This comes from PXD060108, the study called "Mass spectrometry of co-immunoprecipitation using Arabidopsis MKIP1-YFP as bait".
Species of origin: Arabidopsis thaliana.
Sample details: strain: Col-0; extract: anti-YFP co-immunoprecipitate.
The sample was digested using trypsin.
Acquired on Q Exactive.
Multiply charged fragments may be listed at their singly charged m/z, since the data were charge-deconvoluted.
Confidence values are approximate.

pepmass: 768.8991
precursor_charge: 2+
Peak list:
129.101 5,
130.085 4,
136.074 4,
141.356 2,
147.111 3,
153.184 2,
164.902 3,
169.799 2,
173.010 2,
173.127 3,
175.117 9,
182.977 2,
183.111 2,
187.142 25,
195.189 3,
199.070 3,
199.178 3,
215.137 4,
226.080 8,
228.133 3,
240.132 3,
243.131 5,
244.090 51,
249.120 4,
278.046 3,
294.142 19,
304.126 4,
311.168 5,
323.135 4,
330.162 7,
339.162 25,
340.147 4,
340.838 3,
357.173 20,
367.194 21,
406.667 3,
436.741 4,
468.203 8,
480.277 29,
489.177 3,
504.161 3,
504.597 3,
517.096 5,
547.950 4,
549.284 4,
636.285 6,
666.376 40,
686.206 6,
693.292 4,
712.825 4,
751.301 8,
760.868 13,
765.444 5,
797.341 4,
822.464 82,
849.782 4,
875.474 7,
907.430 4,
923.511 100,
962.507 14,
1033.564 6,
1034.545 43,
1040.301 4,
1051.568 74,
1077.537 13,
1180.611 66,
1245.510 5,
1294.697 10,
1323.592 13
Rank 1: ENLEQTGVSVLGYK
Certainty: high, 99%
Not ruled out: none close
Calculated monoisotopic mass: 1535.7831 Da | Explained intensity: 70% | Backbone bonds with an ion: 10 of 13 | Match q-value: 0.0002 | Precursor neutral mass: 1535.784 Da
Assigned peaks:
ion	m/z
y1	147.111
y3	367.194
y4	480.277
y6	666.376
y7	765.444
y8	822.464
y9	923.511
y10	1051.568
y11	1180.611
b2	244.090
b3	357.173
y1-18	129.101
y1-17	130.085
y10-18	1033.564
y10-17	1034.545
b2-18	226.080
b3-18	339.162
b3-17	340.147
b4-18	468.203
internal-LE-28	215.137
internal-NL	228.133
internal-LE	243.131
imm Y	136.074